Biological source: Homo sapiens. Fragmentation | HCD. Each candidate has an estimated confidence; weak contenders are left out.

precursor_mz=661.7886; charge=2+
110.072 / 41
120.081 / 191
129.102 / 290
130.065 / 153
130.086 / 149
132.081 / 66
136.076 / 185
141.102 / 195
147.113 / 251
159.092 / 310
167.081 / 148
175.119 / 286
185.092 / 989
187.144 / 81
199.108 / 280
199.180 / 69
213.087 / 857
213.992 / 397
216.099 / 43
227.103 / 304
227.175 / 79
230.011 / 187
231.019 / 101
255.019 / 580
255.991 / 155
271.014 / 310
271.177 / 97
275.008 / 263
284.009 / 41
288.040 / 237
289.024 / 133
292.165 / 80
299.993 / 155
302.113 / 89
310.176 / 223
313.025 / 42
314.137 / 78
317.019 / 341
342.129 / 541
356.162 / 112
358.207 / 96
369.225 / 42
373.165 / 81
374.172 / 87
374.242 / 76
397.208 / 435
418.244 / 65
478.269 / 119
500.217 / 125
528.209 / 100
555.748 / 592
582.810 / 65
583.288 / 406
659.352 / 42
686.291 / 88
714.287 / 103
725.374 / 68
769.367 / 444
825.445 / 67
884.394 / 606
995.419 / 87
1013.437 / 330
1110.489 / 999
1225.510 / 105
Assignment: PDPEDWWSYK
How sure: 0.99
Close rivals: none in contention
Chemical formula: C63H79N13O19; Calculated monoisotopic mass: 1321.5615 Da; Bonds covered: 9 of 9; Source protein: Carbonic anhydrase-related protein 11 (CA11, O75493); Position in protein: 29-38; Protein's organism: Homo sapiens; Neutral mass: 1321.563 Da; Residues whose order the peaks leave open: none
Identified fragments: y1-H2O at 129.102; y1-NH3 at 130.086; immonium Y at 136.076; y1 at 147.113; immonium W at 159.092; a2 at 185.092; internal-PE-CO at 199.108; b2 at 213.087; internal-PE at 227.103; y2-H2O at 292.165; internal-DW at 302.113; y2 at 310.176; internal-DPE at 342.129; internal-WW at 373.165; y3 at 397.208; internal-PEDW at 528.209; y8++ at 555.748; y4 at 583.288; internal-PEDWW at 714.287; y5 at 769.367; y6 at 884.394; y7-H2O at 995.419; y7 at 1013.437; y8 at 1110.489; y9 at 1225.510